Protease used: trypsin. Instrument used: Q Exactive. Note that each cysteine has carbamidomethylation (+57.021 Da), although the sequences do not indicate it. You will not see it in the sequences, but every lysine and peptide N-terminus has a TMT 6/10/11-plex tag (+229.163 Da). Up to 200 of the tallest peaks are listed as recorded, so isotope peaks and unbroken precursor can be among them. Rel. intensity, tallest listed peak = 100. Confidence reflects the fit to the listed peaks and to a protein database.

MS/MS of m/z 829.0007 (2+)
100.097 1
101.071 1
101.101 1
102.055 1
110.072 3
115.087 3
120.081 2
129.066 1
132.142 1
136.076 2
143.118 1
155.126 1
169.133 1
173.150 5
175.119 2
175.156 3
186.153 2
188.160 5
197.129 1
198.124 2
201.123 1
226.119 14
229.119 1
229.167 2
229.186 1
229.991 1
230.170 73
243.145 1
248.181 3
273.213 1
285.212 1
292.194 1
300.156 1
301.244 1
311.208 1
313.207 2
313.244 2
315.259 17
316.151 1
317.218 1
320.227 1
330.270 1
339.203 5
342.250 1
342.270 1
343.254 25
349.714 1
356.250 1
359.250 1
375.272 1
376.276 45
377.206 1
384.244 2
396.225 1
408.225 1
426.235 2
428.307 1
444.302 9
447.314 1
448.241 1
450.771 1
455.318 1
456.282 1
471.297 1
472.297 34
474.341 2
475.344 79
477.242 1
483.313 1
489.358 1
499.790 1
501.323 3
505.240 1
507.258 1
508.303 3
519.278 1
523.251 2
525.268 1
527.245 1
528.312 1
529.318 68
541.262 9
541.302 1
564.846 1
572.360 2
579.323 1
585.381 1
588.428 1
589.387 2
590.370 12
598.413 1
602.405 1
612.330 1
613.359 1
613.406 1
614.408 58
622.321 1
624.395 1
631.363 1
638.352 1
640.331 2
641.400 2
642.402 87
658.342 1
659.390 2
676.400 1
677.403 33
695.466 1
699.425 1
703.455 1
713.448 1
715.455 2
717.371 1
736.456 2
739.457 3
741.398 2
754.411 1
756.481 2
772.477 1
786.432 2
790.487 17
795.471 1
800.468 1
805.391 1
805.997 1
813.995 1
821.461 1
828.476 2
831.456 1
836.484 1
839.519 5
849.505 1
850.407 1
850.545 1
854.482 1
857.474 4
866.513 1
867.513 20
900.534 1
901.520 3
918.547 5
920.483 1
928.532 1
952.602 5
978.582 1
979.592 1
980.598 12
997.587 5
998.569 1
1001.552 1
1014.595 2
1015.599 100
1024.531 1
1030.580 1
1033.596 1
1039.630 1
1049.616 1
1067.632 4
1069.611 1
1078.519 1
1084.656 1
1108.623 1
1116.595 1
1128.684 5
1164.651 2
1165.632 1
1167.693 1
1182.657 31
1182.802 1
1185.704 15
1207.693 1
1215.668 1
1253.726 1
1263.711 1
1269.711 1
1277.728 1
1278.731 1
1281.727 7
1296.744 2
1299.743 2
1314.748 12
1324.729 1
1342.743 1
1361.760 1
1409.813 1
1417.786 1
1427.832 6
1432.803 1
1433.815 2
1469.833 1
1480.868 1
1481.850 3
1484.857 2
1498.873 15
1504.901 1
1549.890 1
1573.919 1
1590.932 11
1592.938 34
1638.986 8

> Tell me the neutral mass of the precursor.
1655.987 Da, obtained as 2 × (m/z − 1.00728).

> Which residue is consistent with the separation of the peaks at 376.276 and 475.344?
Delta = 99.068; match: valine (V) (residue mass 99.068).

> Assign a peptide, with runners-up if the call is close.
LEGLPQISDVK (confidence 0.99)

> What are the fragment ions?
376.276 [y1], 475.344 [y2], 590.370 [y3], 677.403 [y4], 790.487 [y5], 918.547 [y6], 1015.599 [y7], 508.303 [y7 2+], 1128.684 [y8], 564.846 [y8 2+], 1185.704 [y9], 1314.748 [y10], 343.254 [b1], 472.297 [b2], 529.318 [b3], 642.402 [b4], 739.457 [b5], 867.513 [b6], 980.598 [b7], 1067.632 [b8], 1182.657 [b9], 1281.727 [b10], 359.250 [y1-NH3], 572.360 [y3-H2O], 659.390 [y4-H2O], 772.477 [y5-H2O], 900.534 [y6-H2O], 901.520 [y6-NH3], 450.771 [y6-H2O 2+], 997.587 [y7-H2O], 998.569 [y7-NH3], 499.790 [y7-NH3 2+], 1167.693 [y9-H2O], 1296.744 [y10-H2O], 624.395 [b4-H2O], 849.505 [b6-H2O], 1049.616 [b8-H2O], 1164.651 [b9-H2O], 1165.632 [b9-NH3], 1263.711 [b10-H2O], 315.259 [a1], 444.302 [a2], 501.323 [a3], 614.408 [a4], 839.519 [a6], 952.602 [a7], 1039.630 [a8], 1253.726 [a10], 198.124 [PQ-CO internal], 201.123 [IS internal], 226.119 [PQ internal], 300.156 [EGL internal], 316.151 [ISD internal], 339.203 [LPQ internal], 396.225 [GLPQ internal], 426.235 [PQIS internal], 541.262 [PQISD internal], 640.331 [PQISDV internal], 101.071 [imm Q], 102.055 [imm E], 230.170 [whole tag]

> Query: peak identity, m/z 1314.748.
m/z 1314.748 is identified as y10, representing the last 10 residues (EGLPQISDVK), charge 1+.

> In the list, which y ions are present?
y1, y2, y3, y4, y5, y6, y7, y8, y9 and y10.

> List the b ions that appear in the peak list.
b1, b2, b3, b4, b5, b6, b7, b8, b9 and b10.

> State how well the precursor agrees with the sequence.
m/z (calc) = 829.0005; error = +0.3 ppm.